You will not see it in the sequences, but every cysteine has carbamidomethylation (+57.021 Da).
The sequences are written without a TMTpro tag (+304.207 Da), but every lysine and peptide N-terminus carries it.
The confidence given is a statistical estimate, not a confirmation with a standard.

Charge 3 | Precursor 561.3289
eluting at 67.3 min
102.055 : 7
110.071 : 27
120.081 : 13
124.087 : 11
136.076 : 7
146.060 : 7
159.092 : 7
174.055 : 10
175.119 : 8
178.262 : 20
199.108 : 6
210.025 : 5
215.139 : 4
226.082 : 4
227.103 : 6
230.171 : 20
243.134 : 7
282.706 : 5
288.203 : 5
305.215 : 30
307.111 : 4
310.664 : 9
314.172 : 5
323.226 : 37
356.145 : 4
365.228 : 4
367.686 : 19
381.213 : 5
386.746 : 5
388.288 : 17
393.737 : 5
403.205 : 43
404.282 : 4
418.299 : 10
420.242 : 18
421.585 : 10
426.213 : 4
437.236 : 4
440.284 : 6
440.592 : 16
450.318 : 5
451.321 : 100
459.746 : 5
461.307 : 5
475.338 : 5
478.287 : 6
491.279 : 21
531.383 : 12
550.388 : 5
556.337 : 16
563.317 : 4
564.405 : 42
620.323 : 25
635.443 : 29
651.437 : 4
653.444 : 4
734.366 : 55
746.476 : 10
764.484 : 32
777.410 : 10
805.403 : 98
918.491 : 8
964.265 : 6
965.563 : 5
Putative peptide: N(+0.98)AENAIEALK
Chance of being right: 99%
Modifications: deamidation on N1; Molecular formula: C61[13C]14H126N14[15N]4O24; Matched intensity: 54%; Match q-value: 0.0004; Precursor neutral mass: 1680.965 Da
What each peak is: 451.321: y1, 805.403: b5, 734.366: b4, 564.405: y2, 764.484: y4, 305.215: intact tag, 635.443: y3, 620.323: b3, 491.279: b2, 420.242: b1, 421.585: y9(3+), 777.410: a5, 746.476: y4-H2O, 918.491: b6, 102.055: imm E, 243.134: internal IE, 282.706: y2(2+), 314.172: internal AIE, 215.139: internal IE-CO

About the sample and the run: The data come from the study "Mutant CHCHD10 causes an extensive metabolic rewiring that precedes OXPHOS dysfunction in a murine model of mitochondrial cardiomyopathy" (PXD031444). Sample organism: Mus musculus. Conditions of this sample: material: heart. Protein digestion was performed with trypsin. Instrument and fragmentation method: Orbitrap Fusion Lumos, HCD.